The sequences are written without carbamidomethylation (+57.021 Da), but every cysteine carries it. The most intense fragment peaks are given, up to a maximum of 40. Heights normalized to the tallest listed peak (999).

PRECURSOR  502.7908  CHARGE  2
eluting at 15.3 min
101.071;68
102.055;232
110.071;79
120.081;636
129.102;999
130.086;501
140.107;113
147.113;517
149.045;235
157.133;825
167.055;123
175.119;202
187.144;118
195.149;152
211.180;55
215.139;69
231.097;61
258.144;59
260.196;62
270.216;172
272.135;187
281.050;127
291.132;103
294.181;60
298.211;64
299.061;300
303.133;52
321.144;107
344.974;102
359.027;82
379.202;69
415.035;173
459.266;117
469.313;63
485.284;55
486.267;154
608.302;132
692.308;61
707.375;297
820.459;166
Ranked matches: {"ALIVTQTMK": "high, 90%"}
Modified residues: none
Formula: C44H81N11O13S
Source protein: Beta-lactoglobulin (LGB, P02754)
Position in protein: 16-24
Protein's organism: Bos taurus
Observed mass: 1003.567 Da
Specificity: one end was not made by the enzyme
Residues whose order the peaks leave open: A1-L2, T5-Q6, T7-M8
Peak labels:
101.071;68 <Imm-Q>
102.055;232 <unassigned>
110.071;79 <unassigned>
120.081;636 <unassigned>
129.102;999 <y(1)-H2O>
130.086;501 <y(1)-NH3>
140.107;113 <unassigned>
147.113;517 <y(1)>
149.045;235 <unassigned>
157.133;825 <a(2)>
167.055;123 <unassigned>
175.119;202 <unassigned>
187.144;118 <unassigned>
195.149;152 <unassigned>
211.180;55 <unassigned>
215.139;69 <unassigned>
231.097;61 <unassigned>
258.144;59 <unassigned>
260.196;62 <unassigned>
270.216;172 <a(3)>
272.135;187 <unassigned>
281.050;127 <unassigned>
291.132;103 <unassigned>
294.181;60 <unassigned>
298.211;64 <b(3)>
299.061;300 <unassigned>
303.133;52 <unassigned>
321.144;107 <unassigned>
344.974;102 <unassigned>
359.027;82 <unassigned>
379.202;69 <y(3)>
415.035;173 <unassigned>
459.266;117 <unassigned>
469.313;63 <unassigned>
485.284;55 <unassigned>
486.267;154 <unassigned>
608.302;132 <y(5)>
692.308;61 <unassigned>
707.375;297 <y(6)>
820.459;166 <y(7)>

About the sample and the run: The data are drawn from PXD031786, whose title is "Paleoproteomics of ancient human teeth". The sample is from Homo sapiens. Sample details: material: ancient tooth. The enzyme used for digestion was trypsin. Note that the instrument was Orbitrap Exploris 480.